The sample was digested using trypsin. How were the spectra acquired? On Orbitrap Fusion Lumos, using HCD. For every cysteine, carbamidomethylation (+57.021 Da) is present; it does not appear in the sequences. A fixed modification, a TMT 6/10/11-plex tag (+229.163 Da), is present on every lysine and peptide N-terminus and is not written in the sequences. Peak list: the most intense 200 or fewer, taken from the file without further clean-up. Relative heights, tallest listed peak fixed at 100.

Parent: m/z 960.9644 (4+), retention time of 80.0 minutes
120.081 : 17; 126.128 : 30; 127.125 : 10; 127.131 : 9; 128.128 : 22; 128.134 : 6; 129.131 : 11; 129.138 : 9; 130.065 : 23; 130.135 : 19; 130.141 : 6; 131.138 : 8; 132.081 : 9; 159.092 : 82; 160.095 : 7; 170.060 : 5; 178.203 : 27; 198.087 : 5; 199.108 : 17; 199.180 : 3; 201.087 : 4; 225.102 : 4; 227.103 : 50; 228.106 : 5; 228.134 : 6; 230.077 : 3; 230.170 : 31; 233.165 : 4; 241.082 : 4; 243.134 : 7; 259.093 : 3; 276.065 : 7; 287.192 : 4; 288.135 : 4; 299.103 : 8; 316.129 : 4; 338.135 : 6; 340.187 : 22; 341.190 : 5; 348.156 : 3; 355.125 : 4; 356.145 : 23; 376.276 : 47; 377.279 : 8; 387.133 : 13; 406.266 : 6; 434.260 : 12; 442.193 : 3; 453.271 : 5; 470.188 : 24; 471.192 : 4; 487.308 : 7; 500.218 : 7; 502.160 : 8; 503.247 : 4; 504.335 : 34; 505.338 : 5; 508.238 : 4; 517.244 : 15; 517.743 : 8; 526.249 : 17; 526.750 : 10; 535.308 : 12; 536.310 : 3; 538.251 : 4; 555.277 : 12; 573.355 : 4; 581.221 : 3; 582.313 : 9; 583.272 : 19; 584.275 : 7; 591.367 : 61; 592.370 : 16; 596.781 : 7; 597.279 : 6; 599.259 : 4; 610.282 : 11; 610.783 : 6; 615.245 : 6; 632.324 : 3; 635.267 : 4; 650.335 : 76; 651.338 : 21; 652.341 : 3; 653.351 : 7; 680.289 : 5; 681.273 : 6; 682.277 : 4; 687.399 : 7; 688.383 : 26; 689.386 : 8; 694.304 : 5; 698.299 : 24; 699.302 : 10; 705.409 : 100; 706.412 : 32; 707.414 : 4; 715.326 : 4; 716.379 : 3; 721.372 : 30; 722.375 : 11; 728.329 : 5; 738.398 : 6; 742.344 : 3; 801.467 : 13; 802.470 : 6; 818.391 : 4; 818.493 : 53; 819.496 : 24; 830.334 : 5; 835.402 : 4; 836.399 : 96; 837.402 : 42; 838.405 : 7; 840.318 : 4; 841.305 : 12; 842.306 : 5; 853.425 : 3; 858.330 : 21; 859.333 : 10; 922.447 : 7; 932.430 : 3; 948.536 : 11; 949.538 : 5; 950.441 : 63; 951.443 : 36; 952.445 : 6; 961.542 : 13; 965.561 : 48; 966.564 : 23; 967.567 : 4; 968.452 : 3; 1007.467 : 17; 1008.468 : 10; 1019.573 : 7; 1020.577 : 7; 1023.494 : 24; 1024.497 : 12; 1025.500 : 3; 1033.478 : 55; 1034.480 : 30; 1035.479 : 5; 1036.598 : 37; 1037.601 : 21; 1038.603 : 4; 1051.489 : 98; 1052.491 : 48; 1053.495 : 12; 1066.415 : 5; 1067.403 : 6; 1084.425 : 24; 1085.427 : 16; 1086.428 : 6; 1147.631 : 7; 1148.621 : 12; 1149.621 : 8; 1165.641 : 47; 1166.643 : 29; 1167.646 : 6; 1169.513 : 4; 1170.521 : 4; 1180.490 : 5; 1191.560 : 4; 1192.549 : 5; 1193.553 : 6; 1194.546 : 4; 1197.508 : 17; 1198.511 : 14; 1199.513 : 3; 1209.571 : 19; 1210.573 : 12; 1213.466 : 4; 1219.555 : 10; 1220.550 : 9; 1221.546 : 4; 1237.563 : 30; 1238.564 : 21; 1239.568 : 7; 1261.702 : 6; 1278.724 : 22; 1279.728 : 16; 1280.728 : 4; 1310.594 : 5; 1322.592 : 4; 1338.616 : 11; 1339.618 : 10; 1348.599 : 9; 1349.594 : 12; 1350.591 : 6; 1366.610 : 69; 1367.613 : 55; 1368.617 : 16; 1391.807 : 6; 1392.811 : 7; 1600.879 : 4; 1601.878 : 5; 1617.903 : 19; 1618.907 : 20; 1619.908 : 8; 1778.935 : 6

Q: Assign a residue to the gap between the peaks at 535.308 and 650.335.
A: A difference of 115.027 is observed; it matches aspartate (D), residue mass 115.027.

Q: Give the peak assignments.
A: 376.276 (y1 +K), 504.335 (y2 +Q), 591.367 (y3 +S), 705.409 (y4 +N), 818.493 (y5 +L), 965.561 (y6 +F), 1036.598 (y7 +A), 1165.641 (y8 +E), 1278.724 (y9 +I), 1391.807 (y10 +L), 1617.903 (y12 +PE), 287.192 (b1 +G), 434.260 (b2 +F), 535.308 (b3 +T), 650.335 (b4 +D), 721.372 (b5 +A), 836.399 (b6 +D), 950.441 (b7 +N), 1051.489 (b8 +T), 1237.563 (b9 +W), 1366.610 (b10 +E), 487.308 (y2-NH3), 573.355 (y3-H2O), 687.399 (y4-H2O), 688.383 (y4-NH3), 801.467 (y5-NH3), 948.536 (y6-NH3), 1019.573 (y7-NH3), 1147.631 (y8-H2O), 1148.621 (y8-NH3), 1261.702 (y9-NH3), 1600.879 (y12-NH3), 632.324 (b4-H2O), 818.391 (b6-H2O), 932.430 (b7-H2O), 1033.478 (b8-H2O), 1219.555 (b9-H2O), 1348.599 (b10-H2O), 1349.594 (b10-NH3), 406.266 (a2), 922.447 (a7), 1023.494 (a8), 1209.571 (a9), 1338.616 (a10), 199.108 (EP-CO internal), 201.087 (EA internal), 227.103 (EP internal), 228.134 (NL internal), 230.077 (DN internal), 241.082 (EE-H2O internal), 243.134 (EL internal), 259.093 (EE internal), 276.065 (DC internal), 288.135 (TW internal), 316.129 (WE internal), 338.135 (EPE-H2O internal), 340.187 (PEL internal), 348.156 (EAF internal), 356.145 (EPE internal), 387.133 (CPE internal), 453.271 (PELI internal), 470.188 (PEEN internal), 500.218 (CPEL internal), 502.160 (DCPE internal), 582.313 (PELIE internal), 583.272 (PEENL internal), 653.351 (PELIEA internal), 698.299 (PEENLD internal), 120.081 (immonium F), 159.092 (immonium W), 230.170 (intact tag), 126.128 (reporter), 127.125 (reporter), 127.131 (reporter), 128.128 (reporter), 128.134 (reporter), 129.131 (reporter), 129.138 (reporter), 130.135 (reporter), 130.141 (reporter), 131.138 (reporter), 160.095 (immonium W iso1), 228.106 (EP internal iso1), 341.190 (PEL internal iso1), 377.279 (y1 iso1), 471.192 (PEEN internal iso1), 505.338 (y2 iso1), 536.310 (b3 iso1), 584.275 (PEENL internal iso1), 592.370 (y3 iso1), 651.338 (b4 iso1), 652.341 (b4 iso2), 689.386 (y4-NH3 iso1), 699.302 (PEENLD internal iso1), 706.412 (y4 iso1), 707.414 (y4 iso2), 722.375 (b5 iso1), 802.470 (y5-NH3 iso1), 819.496 (y5 iso1), 837.402 (b6 iso1), 838.405 (b6 iso2), 949.538 (y6-NH3 iso1), 951.443 (b7 iso1), 952.445 (b7 iso2), 966.564 (y6 iso1), 967.567 (y6 iso2), 1020.577 (y7-NH3 iso1), 1024.497 (a8 iso1), 1025.500 (a8 iso2), 1034.480 (b8-H2O iso1), 1035.479 (b8-H2O iso2), 1037.601 (y7 iso1), 1038.603 (y7 iso2), 1052.491 (b8 iso1), 1053.495 (b8 iso2), 1149.621 (y8-NH3 iso1), 1166.643 (y8 iso1), 1167.646 (y8 iso2), 1210.573 (a9 iso1), 1220.550 (b9-H2O iso1), 1221.546 (b9-H2O iso2), 1238.564 (b9 iso1), 1239.568 (b9 iso2), 1279.728 (y9 iso1), 1280.728 (y9 iso2), 1339.618 (a10 iso1), 1350.591 (b10-NH3 iso1), 1367.613 (b10 iso1), 1368.617 (b10 iso2), 1392.811 (y10 iso1), 1601.878 (y12-NH3 iso1), 1618.907 (y12 iso1), 1619.908 (y12 iso2)

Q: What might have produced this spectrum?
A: GFTDADNTWEPEENLDCPELIEAFLNSQK
Confidence: 99%
Alternative assignments: none

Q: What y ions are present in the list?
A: y1, y2, y3, y4, y5, y6, y7, y8, y9, y10 and y12.

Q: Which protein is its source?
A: Cbx3 protein (Cbx3, Q9DCC5), residues 53 to 81.